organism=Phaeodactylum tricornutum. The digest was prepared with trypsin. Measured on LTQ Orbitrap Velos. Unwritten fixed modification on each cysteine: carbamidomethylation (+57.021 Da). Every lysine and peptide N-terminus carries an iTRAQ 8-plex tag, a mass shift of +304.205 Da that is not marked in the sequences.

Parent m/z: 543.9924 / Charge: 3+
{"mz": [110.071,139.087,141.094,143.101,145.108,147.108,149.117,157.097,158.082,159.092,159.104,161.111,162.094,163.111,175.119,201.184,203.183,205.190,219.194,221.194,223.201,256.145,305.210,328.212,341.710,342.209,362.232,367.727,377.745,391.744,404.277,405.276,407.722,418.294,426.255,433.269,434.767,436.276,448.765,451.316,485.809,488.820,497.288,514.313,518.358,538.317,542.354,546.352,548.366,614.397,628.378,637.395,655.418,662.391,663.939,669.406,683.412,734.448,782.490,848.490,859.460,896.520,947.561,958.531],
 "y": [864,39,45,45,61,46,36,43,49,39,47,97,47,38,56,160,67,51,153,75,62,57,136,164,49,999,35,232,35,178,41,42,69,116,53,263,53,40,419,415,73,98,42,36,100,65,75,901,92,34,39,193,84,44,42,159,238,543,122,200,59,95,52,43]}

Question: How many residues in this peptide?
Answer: A total of 9 residues.

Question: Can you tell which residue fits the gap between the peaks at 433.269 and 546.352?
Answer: The spacing of 113.083 matches leucine or isoleucine (L/I), whose residue mass is 113.084.

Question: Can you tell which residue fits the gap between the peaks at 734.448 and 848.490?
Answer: Difference 114.042, in line with asparagine (N) (residue mass 114.043).

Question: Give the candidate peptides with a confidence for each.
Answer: GALHVNPWK (99%)

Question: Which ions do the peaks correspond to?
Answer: y1 at 451.316; y2 at 637.395; y3 at 734.448; y3++ at 367.727; y4 at 848.490; y5 at 947.561; b1 at 362.232; b2 at 433.269; b3 at 546.352; b4 at 683.412; b4++ at 342.209; b5++ at 391.744; b6 at 896.520; b6++ at 448.765; b7++ at 497.288; a2 at 405.276; a3 at 518.358; a4 at 655.418; parent-NH3+++ at 538.317; imm(H) at 110.071; imm(W) at 159.092; intact tag at 305.210

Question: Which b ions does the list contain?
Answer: b1, b2, b3, b4, b5, b6 and b7.

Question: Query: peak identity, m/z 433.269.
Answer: At m/z 433.269 the ion is b2, which denotes the first 2 residues (GA), charge 1+.

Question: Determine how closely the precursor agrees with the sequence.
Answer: Theory gives m/z 543.9943; the error is then -3.6 ppm.